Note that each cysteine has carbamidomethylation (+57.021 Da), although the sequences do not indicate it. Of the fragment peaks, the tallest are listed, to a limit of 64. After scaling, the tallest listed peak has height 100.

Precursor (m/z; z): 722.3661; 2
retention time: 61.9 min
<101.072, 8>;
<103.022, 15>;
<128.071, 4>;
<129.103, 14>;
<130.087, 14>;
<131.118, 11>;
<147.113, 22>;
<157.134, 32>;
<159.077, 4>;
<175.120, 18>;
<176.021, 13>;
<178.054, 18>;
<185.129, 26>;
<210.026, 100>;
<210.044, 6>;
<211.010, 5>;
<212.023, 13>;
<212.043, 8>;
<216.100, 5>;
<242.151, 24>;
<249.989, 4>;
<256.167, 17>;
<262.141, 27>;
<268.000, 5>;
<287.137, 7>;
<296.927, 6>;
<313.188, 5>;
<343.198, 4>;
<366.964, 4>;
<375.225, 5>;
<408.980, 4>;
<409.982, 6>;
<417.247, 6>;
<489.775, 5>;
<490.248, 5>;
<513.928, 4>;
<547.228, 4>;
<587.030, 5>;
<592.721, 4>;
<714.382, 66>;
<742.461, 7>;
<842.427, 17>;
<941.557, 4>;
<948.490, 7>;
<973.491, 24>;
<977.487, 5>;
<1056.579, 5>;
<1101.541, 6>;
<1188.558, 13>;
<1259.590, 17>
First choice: AIASQMQPAEIER
P(correct): 0.99
Also possible: none
PTMs: none | Theoretical neutral mass: 1442.7188 Da | Precursor mass error: -0.8 ppm | Explained intensity: 40% | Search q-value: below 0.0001 | Order taken from the database: A1-I2, P8-E10, I11-E12
Labelled peaks: immonium Q 101.07 | a2 157.13 | y1 175.12 | b2 185.13 | b3 256.17 | y2-NH3 287.14 | b4 343.20 | y3 417.25 | y6 714.38 | y7 842.43 | y8 973.49 | y9 1101.54 | y10 1188.56 | y11 1259.59

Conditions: Digestion protease: trypsin. Instrument: Q Exactive.